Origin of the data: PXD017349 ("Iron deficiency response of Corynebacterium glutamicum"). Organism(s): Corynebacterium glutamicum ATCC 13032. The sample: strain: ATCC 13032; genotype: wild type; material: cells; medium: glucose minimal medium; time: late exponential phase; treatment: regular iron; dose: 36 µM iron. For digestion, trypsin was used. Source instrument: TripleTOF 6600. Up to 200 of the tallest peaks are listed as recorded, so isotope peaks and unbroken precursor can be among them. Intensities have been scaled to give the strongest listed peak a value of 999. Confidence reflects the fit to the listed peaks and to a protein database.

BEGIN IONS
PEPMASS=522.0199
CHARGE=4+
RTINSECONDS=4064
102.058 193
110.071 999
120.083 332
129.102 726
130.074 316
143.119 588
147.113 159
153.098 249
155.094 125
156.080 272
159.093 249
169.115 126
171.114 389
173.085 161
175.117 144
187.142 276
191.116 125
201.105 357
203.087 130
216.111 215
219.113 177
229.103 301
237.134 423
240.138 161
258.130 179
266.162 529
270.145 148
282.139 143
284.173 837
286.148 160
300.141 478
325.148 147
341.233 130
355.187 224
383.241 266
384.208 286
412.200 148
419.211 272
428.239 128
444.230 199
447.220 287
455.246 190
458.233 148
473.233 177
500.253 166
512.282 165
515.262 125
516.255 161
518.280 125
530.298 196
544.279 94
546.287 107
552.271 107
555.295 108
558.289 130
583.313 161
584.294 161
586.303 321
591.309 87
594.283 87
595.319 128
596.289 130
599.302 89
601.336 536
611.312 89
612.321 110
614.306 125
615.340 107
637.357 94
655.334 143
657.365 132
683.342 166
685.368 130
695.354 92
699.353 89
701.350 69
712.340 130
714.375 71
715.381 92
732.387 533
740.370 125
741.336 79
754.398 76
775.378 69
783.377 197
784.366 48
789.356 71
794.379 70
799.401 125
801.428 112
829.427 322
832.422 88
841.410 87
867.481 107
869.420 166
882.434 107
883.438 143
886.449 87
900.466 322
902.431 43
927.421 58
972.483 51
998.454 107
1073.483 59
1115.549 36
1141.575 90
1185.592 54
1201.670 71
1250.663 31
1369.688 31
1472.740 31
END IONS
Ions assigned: y1+ 147.113, y2+ 284.173, y3+ 383.241, y4+ 530.298, y5+ 601.336, y6+ 732.387, y7+ 829.427, b2+ 171.114, b6+ 685.368, b7+ 799.401, b8+ 900.466, b11+ 1185.592, y1-H2O+ 129.102, y2-H2O+ 266.162, b3-H2O+ 282.139, b8-H2O+ 882.434, b8-NH3+ 883.438, b11-H2O++ 584.294, a2+ 143.119, internal AEKW 515.262, immonium H 110.071, immonium F 120.083, immonium W 159.093
Candidates, best first: {"VAEKWANTLGDAPMAFVHK": "99%"}
Explained intensity: 39%
Bonds covered: 12 of 18
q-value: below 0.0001
Species: Corynebacterium glutamicum
Precursor neutral mass: 2084.050 Da